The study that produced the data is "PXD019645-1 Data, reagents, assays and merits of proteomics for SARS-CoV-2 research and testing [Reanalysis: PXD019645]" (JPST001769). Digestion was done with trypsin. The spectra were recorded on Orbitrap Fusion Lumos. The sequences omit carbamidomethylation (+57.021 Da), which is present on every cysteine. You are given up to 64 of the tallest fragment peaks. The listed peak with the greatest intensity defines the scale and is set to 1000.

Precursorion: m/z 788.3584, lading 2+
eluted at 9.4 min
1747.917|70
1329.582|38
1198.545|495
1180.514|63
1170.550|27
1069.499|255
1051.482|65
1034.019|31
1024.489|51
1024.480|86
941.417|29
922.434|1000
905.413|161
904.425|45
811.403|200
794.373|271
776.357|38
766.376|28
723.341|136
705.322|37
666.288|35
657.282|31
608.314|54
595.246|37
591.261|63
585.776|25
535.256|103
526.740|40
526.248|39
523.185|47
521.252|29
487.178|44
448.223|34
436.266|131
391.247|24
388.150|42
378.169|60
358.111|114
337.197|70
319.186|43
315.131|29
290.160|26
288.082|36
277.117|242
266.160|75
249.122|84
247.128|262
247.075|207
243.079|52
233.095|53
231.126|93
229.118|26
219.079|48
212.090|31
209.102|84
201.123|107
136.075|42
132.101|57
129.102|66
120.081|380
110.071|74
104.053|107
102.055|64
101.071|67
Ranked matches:
- KHAVGDDAQFEMDI (confidence 0.99)
PTMs: none
Precursor mass error: -0.8 ppm
Explained intensity: 77%
Bond coverage: 11 of 13
Residues the ladder does not order: K1-H2, G5-D6
Annotation: Imm-Q at 101.071; Imm-E at 102.055; Imm-M at 104.053; Imm-H at 110.071; Imm-F at 120.081; y1 at 132.101; HA internal at 209.102; MD-CO internal at 219.079; y2-H2O at 229.118; MD internal at 247.075; y2 at 247.128; FE-CO internal at 249.122; b2 at 266.160; FE internal at 277.117; GDD internal at 288.082; DAQ internal at 315.131; b3-H2O at 319.186; b3 at 337.197; y3 at 378.169; b4 at 436.266; FEMD internal at 523.185; b10-H2O^2 at 526.248; b10-NH3^2 at 526.740; b10^2 at 535.256; b11-NH3^2 at 591.261; b6 at 608.314; b7-H2O at 705.322; b7 at 723.341; b8 at 794.373; b9-H2O at 904.425; b9-NH3 at 905.413; b9 at 922.434; b10-H2O at 1051.482; b10 at 1069.499; a11 at 1170.550; b11 at 1198.545; b12 at 1329.582